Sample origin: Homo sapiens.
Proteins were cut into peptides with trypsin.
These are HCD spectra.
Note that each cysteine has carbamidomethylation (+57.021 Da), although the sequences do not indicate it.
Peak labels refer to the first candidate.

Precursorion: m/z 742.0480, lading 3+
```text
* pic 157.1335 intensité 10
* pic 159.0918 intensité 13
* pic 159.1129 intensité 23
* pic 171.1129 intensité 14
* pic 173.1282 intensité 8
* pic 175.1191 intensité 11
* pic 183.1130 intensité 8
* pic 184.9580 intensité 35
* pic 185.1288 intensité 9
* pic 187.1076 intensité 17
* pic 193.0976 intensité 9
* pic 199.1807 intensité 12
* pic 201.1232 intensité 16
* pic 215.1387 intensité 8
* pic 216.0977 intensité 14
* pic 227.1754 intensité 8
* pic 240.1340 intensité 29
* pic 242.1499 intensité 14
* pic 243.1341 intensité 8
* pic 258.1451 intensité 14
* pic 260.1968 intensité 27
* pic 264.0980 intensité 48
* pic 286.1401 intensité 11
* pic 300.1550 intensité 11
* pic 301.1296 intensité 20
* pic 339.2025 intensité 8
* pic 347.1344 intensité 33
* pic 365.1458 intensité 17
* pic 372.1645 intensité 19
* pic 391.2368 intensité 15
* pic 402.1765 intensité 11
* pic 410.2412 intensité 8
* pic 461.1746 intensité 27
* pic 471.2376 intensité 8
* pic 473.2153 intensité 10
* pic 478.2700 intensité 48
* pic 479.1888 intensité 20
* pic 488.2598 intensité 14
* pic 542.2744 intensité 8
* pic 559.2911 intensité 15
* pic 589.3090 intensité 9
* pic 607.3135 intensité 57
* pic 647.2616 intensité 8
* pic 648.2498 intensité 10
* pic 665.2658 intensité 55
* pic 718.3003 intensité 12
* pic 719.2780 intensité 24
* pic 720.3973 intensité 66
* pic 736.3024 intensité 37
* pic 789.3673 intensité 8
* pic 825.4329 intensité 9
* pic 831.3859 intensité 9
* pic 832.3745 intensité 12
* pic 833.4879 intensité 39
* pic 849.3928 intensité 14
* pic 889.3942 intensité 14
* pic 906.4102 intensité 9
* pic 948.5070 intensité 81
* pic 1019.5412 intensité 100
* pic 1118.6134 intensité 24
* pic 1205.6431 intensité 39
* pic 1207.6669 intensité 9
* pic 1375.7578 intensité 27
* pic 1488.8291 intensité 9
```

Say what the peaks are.
internal AI-CO 157.1335
imm. W 159.0918
internal SV-CO 159.1129
internal IG 171.1129
internal LS-CO 173.1282
internal LS-H2O 183.1130
internal AI 185.1288
internal SV 187.1076
internal LI-CO 199.1807
internal LS 201.1232
internal IE-CO 215.1387
internal TN 216.0977
internal LI 227.1754
internal GLS-H2O 240.1340
internal AIG 242.1499
internal IE 243.1341
internal GLS 258.1451
y2 260.1968
b2 264.0980
internal VAD 286.1401
internal ADL 300.1550
internal NW 301.1296
b3-H2O 347.1344
b3 365.1458
internal NWA 372.1645
y3 391.2368
internal TNW 402.1765
b4-H2O 461.1746
internal TNWA 473.2153
y4 478.2700
b4 479.1888
y5-H2O 589.3090
y5 607.3135
b5-H2O 647.2616
b5 665.2658
b6-H2O 718.3003
b6-NH3 719.2780
y6 720.3973
b6 736.3024
b7-H2O 831.3859
y7 833.4879
b7 849.3928
b8-NH3 889.3942
b8 906.4102
y8 948.5070
y9 1019.5412
y10 1118.6134
y11 1205.6431
y13 1375.7578
y14 1488.8291

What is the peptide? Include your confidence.
[Carbamyl]-GYTNWAIGLSVADLIESMLK - 0.99

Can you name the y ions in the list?
y2, y3, y4, y5, y6, y7, y8, y9, y10, y11, y13 and y14.